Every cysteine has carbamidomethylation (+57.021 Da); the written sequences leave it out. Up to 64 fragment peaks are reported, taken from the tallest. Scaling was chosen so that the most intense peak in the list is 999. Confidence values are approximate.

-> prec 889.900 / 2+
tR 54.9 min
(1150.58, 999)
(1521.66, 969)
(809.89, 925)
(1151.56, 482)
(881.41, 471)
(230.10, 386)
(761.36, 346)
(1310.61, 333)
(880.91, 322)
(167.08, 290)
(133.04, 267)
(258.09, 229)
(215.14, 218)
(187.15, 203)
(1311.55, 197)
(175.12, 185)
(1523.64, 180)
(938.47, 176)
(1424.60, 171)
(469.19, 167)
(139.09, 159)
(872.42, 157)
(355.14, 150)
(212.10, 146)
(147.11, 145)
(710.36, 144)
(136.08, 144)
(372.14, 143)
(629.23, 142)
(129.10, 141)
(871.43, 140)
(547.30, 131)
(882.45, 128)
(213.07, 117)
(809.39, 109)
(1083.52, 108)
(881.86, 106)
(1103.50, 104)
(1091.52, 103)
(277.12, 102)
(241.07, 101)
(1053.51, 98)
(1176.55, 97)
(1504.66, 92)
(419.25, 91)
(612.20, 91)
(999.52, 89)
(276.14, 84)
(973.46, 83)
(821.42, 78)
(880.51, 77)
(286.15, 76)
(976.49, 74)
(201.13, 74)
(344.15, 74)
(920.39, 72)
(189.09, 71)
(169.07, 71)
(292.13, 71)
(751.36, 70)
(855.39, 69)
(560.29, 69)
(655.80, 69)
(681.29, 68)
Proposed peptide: CPPNCPDEVYQLMR (99%)
Monoisotopic mass: 1777.7586 Da | Backbone bonds with an ion: 11 of 13 | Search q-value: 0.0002 | Protein match: Tyrosine-protein kinase JAK1 (JAK1, P23458) | Specificity: one end was not made by the enzyme
Ions assigned: a1 = 133.04 | imm Y = 136.08 | y1 = 175.12 | int PN = 212.10 | a2 = 230.10 | b2 = 258.09 | int YQ = 292.13 | int DEV = 344.15 | b3 = 355.14 | int PNC = 372.14 | y3 = 419.25 | b4 = 469.19 | y4 = 547.30 | b5-NH3 = 612.20 | b5 = 629.23 | y10++ = 655.80 | y5 = 710.36 | y12++ = 761.36 | y13++ = 809.89 | y7 = 938.47 | y8 = 1053.51 | y9 = 1150.58 | y10 = 1310.61 | y12-NH3 = 1504.66 | y12 = 1521.66

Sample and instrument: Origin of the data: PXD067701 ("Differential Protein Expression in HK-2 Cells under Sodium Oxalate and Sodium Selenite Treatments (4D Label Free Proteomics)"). This one is from Homo sapiens. The sample: strain: HK-2; material: cells. Protease used: trypsin. Data were collected with HCD fragmentation on Q Exactive.